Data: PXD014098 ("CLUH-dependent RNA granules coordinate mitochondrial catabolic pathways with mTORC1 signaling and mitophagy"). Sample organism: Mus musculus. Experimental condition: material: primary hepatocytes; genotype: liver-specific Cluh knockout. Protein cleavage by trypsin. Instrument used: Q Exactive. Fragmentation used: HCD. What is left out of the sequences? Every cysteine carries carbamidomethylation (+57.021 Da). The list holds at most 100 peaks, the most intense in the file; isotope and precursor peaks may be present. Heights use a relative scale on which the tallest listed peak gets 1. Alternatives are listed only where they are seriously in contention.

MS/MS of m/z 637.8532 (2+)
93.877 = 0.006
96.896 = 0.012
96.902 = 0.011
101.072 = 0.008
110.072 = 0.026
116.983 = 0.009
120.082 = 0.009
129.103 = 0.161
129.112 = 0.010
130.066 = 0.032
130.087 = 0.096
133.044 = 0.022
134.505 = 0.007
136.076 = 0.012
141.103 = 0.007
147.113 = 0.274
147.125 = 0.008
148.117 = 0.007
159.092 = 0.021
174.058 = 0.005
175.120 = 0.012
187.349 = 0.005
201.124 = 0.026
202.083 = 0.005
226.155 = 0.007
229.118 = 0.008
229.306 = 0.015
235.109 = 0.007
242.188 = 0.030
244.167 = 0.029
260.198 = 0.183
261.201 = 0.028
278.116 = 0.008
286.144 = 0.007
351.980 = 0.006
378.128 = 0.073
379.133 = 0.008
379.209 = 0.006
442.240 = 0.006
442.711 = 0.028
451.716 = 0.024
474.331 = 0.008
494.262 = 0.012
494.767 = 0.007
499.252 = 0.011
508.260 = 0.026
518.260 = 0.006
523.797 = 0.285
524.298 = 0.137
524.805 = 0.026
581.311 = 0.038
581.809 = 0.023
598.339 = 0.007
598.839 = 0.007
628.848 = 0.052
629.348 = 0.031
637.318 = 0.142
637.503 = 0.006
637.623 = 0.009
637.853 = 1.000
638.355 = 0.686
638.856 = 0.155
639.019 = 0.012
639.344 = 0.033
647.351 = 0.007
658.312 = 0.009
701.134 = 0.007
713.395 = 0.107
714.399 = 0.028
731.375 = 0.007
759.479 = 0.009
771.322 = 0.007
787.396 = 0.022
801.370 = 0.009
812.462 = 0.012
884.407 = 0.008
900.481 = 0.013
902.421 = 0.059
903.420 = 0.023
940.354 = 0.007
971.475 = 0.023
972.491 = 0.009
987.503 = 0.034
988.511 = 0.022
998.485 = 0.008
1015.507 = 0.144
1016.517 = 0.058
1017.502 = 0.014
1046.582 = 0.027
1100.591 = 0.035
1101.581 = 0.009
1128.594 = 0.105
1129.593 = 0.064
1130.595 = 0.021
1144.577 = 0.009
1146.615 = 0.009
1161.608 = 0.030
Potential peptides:
#1 IDGTERETILK: 99%
Modifications: none
Formula: C54H95N15O20
Theoretical neutral mass: 1273.6878 Da
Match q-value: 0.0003
Residues the ladder does not order: T4-E5, R6-E7
Marked peaks:
ion	m/z
y1-H2O	129.103
y1-NH3	130.087
y1	147.113
y1 isotope	148.117
a2	201.124
b2	229.118
y2-H2O	242.188
y2	260.198
y2 isotope	261.201
b3	286.144
b8-H2O²⁺	442.711
b8²⁺	451.716
y4	474.331
b9-H2O²⁺	499.252
b9²⁺	508.260
y9²⁺	523.797
y9²⁺ isotope	524.298
y9²⁺ 2nd isotope	524.805
y10²⁺	581.311
y10²⁺ isotope	581.809
precursor-H2O²⁺	628.848
precursor-H2O²⁺ isotope	629.348
precursor²⁺	637.853
precursor²⁺ isotope	638.355
precursor²⁺ 2nd isotope	638.856
y6	759.479
b7	801.370
b8-H2O	884.407
b8	902.421
b8 isotope	903.420
b9-NH3	998.485
b9	1015.507
b9 isotope	1016.517
y9	1046.582
a10	1100.591
b10	1128.594
b10 isotope	1129.593
b10 2nd isotope	1130.595
y10-NH3	1144.577
y10	1161.608